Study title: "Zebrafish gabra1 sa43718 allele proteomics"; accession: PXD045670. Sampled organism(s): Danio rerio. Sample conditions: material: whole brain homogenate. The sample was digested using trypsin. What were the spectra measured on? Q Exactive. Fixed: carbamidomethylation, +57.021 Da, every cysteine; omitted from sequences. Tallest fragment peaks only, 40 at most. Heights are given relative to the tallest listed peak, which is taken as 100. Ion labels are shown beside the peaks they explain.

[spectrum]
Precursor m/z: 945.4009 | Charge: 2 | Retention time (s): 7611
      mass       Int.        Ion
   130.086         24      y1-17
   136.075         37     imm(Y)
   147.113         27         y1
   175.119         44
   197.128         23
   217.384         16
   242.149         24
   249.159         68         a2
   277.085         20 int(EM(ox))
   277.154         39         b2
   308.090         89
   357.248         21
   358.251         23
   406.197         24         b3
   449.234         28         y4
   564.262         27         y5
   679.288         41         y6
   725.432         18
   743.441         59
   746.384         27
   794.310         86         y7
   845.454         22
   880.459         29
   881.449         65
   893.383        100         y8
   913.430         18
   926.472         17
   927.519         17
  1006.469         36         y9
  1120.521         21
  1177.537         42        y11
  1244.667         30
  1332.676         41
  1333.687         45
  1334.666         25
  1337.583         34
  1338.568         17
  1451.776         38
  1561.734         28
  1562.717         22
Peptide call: YLEM(ox)CGNIVDDDSSQK
Estimated probability: 0.99
Elemental formula: C76H120N20O32S2
Calculated mass: 1888.7819 Da
Error: +2.8 ppm
Matched intensity: 42%
From protein: Peptidyl-prolyl cis-trans isomerase D (ppid, Q6IQL7)
Residues: 252-267
Organism: Danio rerio
Order taken from the database: Y1-L2, M4-C5, G6-N7, S13-Q15